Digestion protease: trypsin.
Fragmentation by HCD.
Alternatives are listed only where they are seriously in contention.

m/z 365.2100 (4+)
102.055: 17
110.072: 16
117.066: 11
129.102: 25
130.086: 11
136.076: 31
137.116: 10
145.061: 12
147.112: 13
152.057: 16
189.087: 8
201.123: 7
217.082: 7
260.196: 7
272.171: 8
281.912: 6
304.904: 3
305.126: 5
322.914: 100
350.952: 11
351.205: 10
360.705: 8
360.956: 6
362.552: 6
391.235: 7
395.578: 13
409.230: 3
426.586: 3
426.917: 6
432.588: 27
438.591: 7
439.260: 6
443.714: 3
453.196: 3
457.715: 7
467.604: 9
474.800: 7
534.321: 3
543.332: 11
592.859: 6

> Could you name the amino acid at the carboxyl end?
Lysine (K).

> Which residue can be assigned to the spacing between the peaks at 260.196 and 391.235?
With a residue mass of 131.040, methionine (M) matches the gap of 131.039.

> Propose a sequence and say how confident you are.
GSEVHTKKTVMIK - secure

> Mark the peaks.
102.055 = imm(E); 110.072 = imm(H); 117.066 = a2; 129.102 = y1-H2O; 130.086 = y1-NH3; 145.061 = b2; 147.112 = y1; 260.196 = y2; 350.952 = y12 4+; 351.205 = y12 4+ isotope; 360.705 = p-H2O 4+; 360.956 = p-NH3 4+; 362.552 = y9 3+; 391.235 = y3; 395.578 = y10 3+; 438.591 = y11 3+; 467.604 = y12 3+; 474.800 = y8 2+; 534.321 = y9-H2O 2+; 543.332 = y9 2+; 592.859 = y10 2+